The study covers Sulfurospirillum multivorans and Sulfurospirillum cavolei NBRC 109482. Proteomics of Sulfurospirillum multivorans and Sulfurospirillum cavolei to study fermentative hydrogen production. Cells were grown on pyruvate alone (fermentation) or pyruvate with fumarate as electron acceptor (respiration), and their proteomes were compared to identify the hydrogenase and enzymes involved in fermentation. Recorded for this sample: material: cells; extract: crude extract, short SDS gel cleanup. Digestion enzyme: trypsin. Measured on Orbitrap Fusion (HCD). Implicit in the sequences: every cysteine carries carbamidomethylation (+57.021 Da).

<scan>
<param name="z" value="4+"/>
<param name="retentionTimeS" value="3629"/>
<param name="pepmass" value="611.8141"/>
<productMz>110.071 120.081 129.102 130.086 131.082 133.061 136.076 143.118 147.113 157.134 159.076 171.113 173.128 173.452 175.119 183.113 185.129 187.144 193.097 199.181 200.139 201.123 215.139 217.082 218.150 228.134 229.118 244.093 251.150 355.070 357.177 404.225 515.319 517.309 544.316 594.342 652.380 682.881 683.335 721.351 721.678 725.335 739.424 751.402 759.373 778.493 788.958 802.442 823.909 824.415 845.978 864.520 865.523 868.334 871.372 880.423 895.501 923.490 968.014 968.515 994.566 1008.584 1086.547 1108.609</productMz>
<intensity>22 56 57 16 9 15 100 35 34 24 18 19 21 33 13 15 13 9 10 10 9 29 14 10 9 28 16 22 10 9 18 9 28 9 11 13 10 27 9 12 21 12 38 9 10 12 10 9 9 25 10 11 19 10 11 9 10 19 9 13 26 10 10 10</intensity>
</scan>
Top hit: TGYSTDENVLNELLDKHPSIAK
Confidence: firm, 99%
Mass error: +1.7 ppm | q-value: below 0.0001 | Measured neutral mass: 2443.227 Da | Stretches of unproven order: T1-G2, Y3-T5, D6-E7, N11-L13, D15-K16, P18-I20
Marked peaks:
110.071,imm(H)
129.102,y1-H2O
130.086,y1-NH3
131.082,a2
136.076,imm(Y)
147.113,y1
159.076,b2
200.139,y2-H2O
201.123,y2-NH3
218.150,y2
357.177,int. LNE
515.319,y5
652.380,y6
682.881,y12++
739.424,y13++
788.958,y14++
845.978,y15++
868.334,b8
895.501,y8
968.014,y17++
968.515,y17++ isotope
1008.584,y9